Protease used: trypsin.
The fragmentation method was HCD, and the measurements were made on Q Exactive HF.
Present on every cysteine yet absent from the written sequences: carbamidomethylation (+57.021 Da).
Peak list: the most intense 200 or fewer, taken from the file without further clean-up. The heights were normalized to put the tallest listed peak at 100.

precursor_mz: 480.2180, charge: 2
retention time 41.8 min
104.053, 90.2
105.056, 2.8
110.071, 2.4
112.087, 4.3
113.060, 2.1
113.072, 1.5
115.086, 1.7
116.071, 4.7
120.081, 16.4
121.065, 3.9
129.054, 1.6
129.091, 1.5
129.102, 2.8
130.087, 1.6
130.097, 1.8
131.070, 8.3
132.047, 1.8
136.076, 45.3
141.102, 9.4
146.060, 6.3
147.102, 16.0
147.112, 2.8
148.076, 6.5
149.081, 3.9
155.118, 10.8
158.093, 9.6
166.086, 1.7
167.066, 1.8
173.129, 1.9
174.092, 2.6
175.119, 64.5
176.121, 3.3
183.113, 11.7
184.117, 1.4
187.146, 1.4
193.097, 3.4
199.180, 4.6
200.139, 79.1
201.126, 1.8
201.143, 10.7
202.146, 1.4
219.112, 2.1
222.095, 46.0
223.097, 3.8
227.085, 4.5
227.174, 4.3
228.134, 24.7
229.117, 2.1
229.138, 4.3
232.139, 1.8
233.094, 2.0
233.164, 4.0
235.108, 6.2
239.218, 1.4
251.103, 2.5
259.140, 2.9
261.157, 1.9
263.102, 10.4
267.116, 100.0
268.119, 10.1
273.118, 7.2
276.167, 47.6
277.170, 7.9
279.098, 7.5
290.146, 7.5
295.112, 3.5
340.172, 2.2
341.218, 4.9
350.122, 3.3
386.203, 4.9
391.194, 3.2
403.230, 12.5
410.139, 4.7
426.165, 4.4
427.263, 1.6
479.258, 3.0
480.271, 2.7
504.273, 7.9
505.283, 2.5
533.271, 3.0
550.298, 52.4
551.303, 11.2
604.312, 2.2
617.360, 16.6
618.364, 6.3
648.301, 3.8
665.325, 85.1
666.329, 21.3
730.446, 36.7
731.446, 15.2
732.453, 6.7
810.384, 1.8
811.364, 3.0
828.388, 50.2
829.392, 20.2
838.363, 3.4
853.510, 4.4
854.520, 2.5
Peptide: MYDFLDR, firm
Formula: C43H62N10O13S; Mass error: -0.4 ppm; Matched intensity: 58%; Bonds covered: 6 of 6; Order not fixed by the main ion series: none
Assigned peaks: y1 +R 175.119, y2 +D 290.146, y3 +L 403.230, y4 +F 550.298, y5 +D 665.325, y6 +Y 828.388, b2 +MY 295.112, b3 +D 410.139, y1-NH3 158.093, y2-NH3 273.118, y3-NH3 386.203, y4-NH3 533.271, y5-NH3 648.301, y6-H2O 810.384, y6-NH3 811.364, a2 267.116, internal-LD 229.117, internal-FL-CO 233.164, internal-DF-CO 235.108, internal-YD-CO 251.103, internal-FL 261.157, internal-DF 263.102, internal-YD 279.098, internal-YDF 426.165, imm(M) 104.053, imm(R-NH3) 112.087, imm(F) 120.081, imm(Y) 136.076, imm(M) 13C 105.056, y1 13C 176.121, a2 13C 268.119, y4 13C 551.303, y5 13C 666.329, y6 13C 829.392